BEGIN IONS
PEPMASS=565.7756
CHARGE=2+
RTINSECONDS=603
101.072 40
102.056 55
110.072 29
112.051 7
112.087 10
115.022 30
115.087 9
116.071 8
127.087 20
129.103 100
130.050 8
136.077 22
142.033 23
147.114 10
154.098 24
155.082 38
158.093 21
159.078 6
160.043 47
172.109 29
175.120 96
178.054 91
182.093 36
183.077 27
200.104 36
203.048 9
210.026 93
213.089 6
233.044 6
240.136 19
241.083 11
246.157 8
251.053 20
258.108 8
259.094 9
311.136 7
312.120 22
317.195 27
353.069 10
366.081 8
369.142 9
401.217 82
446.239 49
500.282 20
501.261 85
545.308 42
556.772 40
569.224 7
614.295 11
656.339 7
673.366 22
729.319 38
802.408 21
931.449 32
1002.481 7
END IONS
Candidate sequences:
1) QAEEQVEAAR | confident, 99%
Monoisotopic mass: 1129.5364 Da
Matched intensity: 41%
Bond coverage: 9 of 9
Protein's organism: Homo sapiens
Neutral mass: 1129.537 Da
Order taken from the database: none
Ions assigned: 101.072 [a1+], 102.056 [imm E], 112.087 [imm R-NH3], 158.093 [y1-NH3+], 172.109 [a2+], 175.120 [y1+], 182.093 [b2-H2O+], 183.077 [b2-NH3+], 200.104 [b2+], 246.157 [y2+], 311.136 [b3-H2O+], 312.120 [b3-NH3+], 317.195 [y3+], 446.239 [y4+], 545.308 [y5+], 556.772 [parent-H2O++], 569.224 [b5-NH3+], 656.339 [y6-NH3+], 673.366 [y6+], 802.408 [y7+], 931.449 [y8+], 1002.481 [y9+]

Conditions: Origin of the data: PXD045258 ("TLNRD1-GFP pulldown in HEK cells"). Sample organism: Homo sapiens. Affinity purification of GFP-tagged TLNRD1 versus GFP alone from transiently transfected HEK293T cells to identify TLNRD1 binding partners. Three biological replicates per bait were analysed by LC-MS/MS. Conditions of this sample: strain: HEK293T; material: cell lysate; genotype: transient expression of GFP; treatment: GFP bait (control); medium: DMEM with 10% fetal bovine serum; extract: GFP-Trap pulldown. Protease: trypsin. Spectra were recorded on Orbitrap Fusion Lumos using HCD fragmentation.